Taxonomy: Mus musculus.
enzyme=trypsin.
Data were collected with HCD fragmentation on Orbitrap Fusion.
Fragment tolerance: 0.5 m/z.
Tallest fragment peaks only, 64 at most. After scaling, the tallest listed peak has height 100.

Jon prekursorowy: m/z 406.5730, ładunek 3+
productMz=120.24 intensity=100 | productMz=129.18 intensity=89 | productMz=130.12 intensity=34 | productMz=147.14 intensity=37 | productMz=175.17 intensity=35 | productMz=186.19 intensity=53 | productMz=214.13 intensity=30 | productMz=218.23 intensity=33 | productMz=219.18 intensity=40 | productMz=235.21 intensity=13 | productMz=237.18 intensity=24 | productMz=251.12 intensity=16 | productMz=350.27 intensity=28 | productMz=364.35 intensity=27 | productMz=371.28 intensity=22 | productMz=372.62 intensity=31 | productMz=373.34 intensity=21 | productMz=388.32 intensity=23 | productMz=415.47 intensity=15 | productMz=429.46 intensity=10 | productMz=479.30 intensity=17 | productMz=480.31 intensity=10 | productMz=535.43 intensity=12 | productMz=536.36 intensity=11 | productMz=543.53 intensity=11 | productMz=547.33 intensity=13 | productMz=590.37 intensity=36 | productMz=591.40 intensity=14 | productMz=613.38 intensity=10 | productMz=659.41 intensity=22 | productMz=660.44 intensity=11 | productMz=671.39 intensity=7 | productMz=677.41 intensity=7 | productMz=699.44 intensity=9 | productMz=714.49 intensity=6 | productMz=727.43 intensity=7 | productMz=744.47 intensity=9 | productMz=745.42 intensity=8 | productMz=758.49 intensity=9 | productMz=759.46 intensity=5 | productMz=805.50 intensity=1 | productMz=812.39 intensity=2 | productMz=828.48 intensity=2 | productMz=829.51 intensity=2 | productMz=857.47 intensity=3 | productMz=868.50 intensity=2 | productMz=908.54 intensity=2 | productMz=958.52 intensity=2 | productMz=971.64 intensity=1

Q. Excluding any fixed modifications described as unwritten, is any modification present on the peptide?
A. None.

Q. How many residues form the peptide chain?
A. Length: 11 residues.

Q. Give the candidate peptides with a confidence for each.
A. CERAVSLAKIK
Estimated confidence: 98%

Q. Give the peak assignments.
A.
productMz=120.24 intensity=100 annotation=unassigned | productMz=129.18 intensity=89 annotation=y1-18 | productMz=130.12 intensity=34 annotation=unassigned | productMz=147.14 intensity=37 annotation=y1 | productMz=175.17 intensity=35 annotation=unassigned | productMz=186.19 intensity=53 annotation=unassigned | productMz=214.13 intensity=30 annotation=unassigned | productMz=218.23 intensity=33 annotation=unassigned | productMz=219.18 intensity=40 annotation=unassigned | productMz=235.21 intensity=13 annotation=unassigned | productMz=237.18 intensity=24 annotation=unassigned | productMz=251.12 intensity=16 annotation=unassigned | productMz=350.27 intensity=28 annotation=unassigned | productMz=364.35 intensity=27 annotation=unassigned | productMz=371.28 intensity=22 annotation=unassigned | productMz=372.62 intensity=31 annotation=y10(3+) | productMz=373.34 intensity=21 annotation=unassigned | productMz=388.32 intensity=23 annotation=y3 | productMz=415.47 intensity=15 annotation=y8(2+) | productMz=429.46 intensity=10 annotation=unassigned | productMz=479.30 intensity=17 annotation=unassigned | productMz=480.31 intensity=10 annotation=unassigned | productMz=535.43 intensity=12 annotation=unassigned | productMz=536.36 intensity=11 annotation=unassigned | productMz=543.53 intensity=11 annotation=unassigned | productMz=547.33 intensity=13 annotation=unassigned | productMz=590.37 intensity=36 annotation=unassigned | productMz=591.40 intensity=14 annotation=unassigned | productMz=613.38 intensity=10 annotation=unassigned | productMz=659.41 intensity=22 annotation=y6 | productMz=660.44 intensity=11 annotation=y6 iso1 | productMz=671.39 intensity=7 annotation=unassigned | productMz=677.41 intensity=7 annotation=unassigned | productMz=699.44 intensity=9 annotation=unassigned | productMz=714.49 intensity=6 annotation=unassigned | productMz=727.43 intensity=7 annotation=unassigned | productMz=744.47 intensity=9 annotation=unassigned | productMz=745.42 intensity=8 annotation=unassigned | productMz=758.49 intensity=9 annotation=y7 | productMz=759.46 intensity=5 annotation=unassigned | productMz=805.50 intensity=1 annotation=unassigned | productMz=812.39 intensity=2 annotation=unassigned | productMz=828.48 intensity=2 annotation=unassigned | productMz=829.51 intensity=2 annotation=unassigned | productMz=857.47 intensity=3 annotation=unassigned | productMz=868.50 intensity=2 annotation=unassigned | productMz=908.54 intensity=2 annotation=unassigned | productMz=958.52 intensity=2 annotation=b9 | productMz=971.64 intensity=1 annotation=unassigned

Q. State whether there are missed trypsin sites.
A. 2, C-terminal to R3 and K9.

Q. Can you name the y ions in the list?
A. y1, y3, y6, y7, y8 and y10.